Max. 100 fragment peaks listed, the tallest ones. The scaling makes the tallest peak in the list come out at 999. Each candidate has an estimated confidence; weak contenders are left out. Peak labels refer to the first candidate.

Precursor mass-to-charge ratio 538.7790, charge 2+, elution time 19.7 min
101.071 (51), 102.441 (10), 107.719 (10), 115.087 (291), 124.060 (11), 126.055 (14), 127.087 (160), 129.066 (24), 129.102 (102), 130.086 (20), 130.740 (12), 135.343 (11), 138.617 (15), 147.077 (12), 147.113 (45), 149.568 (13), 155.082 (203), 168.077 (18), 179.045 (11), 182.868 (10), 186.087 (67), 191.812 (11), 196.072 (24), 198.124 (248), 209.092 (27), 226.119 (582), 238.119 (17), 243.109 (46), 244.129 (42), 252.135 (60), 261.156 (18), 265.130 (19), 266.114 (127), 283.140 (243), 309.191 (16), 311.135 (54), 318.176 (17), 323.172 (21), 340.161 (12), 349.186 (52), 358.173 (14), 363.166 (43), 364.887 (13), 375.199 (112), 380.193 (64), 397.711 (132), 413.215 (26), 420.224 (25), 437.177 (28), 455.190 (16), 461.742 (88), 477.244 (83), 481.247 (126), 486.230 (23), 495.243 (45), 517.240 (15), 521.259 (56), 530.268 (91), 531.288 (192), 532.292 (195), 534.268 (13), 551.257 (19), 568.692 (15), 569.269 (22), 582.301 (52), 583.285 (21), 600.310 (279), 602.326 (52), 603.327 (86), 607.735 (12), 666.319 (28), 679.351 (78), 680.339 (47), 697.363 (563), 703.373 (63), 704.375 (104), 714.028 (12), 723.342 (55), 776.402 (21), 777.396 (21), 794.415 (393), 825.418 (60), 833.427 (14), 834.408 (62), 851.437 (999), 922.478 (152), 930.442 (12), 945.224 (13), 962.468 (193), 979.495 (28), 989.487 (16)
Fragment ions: [(147.113, "y1 +K"), (261.156, "y2 +N"), (318.176, "y3 +G"), (375.199, "y4 +G"), (252.135, "y5^2 +Q"), (600.310, "y6 +P"), (697.363, "y7 +P"), (349.186, "y7^2"), (794.415, "y8 +P"), (397.711, "y8^2"), (851.437, "y9 +G"), (979.495, "y10 +Q"), (226.119, "b2 +PQ"), (283.140, "b3 +G"), (380.193, "b4 +P"), (477.244, "b5 +P"), (930.442, "b10"), (129.102, "y1-H2O"), (130.086, "y1-NH3"), (244.129, "y2-NH3"), (358.173, "y4-NH3"), (486.230, "y5-NH3"), (583.285, "y6-NH3"), (680.339, "y7-NH3"), (777.396, "y8-NH3"), (834.408, "y9-NH3"), (962.468, "y10-NH3"), (209.092, "b2-NH3"), (265.130, "b3-H2O"), (266.114, "b3-NH3"), (363.166, "b4-NH3"), (198.124, "a2"), (530.268, "parent-NH3^2"), (127.087, "internal-GP-CO"), (155.082, "internal-GP"), (186.087, "internal-QG"), (243.109, "internal-QGG"), (323.172, "internal-PPQ"), (340.161, "internal-PQGG"), (420.224, "internal-PPPQ"), (534.268, "internal-PPPQGG"), (551.257, "internal-PPQGGN"), (101.071, "Q immonium")]
Sequence: PQGPPPQGGNK
Match confidence: 0.99
Elemental formula: C46H73N15O15
Precursor mass error: +2.2 ppm
Matched intensity: 71%
Observed mass: 1075.543 Da

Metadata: This sample is of Homo sapiens origin. The sample: material: stimulated saliva; extract: LysC and trypsin digest; method: nano-LC C18 reversed phase, Q Exactive HF, top12 DDA HCD. Protease: trypsin. Ions fragmented via HCD.